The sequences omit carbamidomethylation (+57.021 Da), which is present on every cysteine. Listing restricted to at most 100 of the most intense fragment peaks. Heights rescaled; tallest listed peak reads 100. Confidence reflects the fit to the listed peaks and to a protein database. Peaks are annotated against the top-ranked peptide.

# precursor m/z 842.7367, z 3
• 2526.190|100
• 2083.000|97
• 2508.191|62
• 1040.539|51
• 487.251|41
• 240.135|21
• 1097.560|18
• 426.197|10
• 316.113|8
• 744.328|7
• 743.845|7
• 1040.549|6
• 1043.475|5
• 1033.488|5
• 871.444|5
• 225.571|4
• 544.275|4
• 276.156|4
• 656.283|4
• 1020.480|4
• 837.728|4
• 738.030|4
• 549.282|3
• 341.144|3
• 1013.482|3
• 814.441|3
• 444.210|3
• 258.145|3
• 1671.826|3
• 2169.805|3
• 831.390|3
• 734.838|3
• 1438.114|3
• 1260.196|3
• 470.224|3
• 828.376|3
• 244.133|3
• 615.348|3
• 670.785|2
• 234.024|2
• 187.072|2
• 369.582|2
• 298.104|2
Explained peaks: no assignments
Rank 1: unassigned
Neutral mass: 2525.188 Da

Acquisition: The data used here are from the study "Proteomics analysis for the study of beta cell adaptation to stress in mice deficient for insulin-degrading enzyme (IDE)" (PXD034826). Species of origin: Mus musculus. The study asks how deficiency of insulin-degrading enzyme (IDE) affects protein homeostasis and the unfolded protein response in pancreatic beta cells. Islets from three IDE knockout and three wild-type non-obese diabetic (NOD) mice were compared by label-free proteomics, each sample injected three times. Sample details: strain: NOD; material: pancreatic islets. The proteins underwent trypsin digestion. Instrument of acquisition: timsTOF. Processing: isotope clusters collapsed and converted to charge 1; other peaks left as measured.